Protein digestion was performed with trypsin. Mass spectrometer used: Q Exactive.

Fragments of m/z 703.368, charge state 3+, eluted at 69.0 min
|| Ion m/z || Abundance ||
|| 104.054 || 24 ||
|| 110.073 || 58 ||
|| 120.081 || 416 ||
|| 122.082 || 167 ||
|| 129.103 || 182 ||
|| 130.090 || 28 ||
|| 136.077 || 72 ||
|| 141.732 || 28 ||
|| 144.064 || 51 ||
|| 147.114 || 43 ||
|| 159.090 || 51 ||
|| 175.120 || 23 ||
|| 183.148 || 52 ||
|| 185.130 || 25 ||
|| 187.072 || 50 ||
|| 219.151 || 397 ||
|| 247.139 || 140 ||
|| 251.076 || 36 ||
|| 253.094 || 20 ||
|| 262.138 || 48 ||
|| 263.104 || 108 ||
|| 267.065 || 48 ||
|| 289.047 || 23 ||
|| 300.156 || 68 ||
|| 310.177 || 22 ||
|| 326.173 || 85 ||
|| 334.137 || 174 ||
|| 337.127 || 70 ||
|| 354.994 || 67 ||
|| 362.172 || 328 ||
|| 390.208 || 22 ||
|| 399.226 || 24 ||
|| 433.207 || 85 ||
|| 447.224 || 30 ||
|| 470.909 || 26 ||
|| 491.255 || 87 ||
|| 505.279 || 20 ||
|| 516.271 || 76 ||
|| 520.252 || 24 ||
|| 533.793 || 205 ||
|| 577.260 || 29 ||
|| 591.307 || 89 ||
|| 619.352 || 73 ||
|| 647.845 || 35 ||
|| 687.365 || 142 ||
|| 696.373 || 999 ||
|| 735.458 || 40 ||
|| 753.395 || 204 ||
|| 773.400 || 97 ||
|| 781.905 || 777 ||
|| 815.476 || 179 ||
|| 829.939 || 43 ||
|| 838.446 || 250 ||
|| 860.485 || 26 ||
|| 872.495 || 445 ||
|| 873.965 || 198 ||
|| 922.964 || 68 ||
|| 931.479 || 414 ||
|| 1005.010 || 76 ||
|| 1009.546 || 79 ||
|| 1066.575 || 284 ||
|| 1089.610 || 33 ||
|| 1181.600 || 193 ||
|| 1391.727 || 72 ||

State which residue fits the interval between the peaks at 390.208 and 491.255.
Spacing 101.047 -> threonine (T), residue mass 101.048.

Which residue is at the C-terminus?
R, arginine.

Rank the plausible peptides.
VFDALGNPIDGHGPVKTNTR 99%

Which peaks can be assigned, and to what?
696.373 = y13(2+), 781.905 = y15(2+), 872.495 = y8, 120.081 = F immonium, 931.479 = y18(2+), 219.151 = a2, 362.172 = b3, 1066.575 = y10, 838.446 = y16(2+), 533.793 = y10(2+), 753.395 = y14(2+), 873.965 = y17(2+), 1181.600 = y11, 815.476 = y7, 334.137 = int(FDA), 687.365 = y13-18(2+), 263.104 = int(FD), 773.400 = y15-17(2+), 591.307 = y11(2+), 491.255 = y4, 326.173 = int(PID), 433.207 = b4, 1009.546 = y9, 1005.010 = y19(2+), 619.352 = y5, 1391.727 = y13, 300.156 = int(DAL), 922.964 = y18-17(2+), 110.073 = H immonium, 187.072 = int(DA), 829.939 = y16-17(2+), 647.845 = y12(2+), 447.224 = int(FDAL), 185.130 = int(AL), 520.252 = int(PIDGH), 175.120 = y1, 310.177 = y5(2+), 390.208 = y3, 505.279 = y9(2+)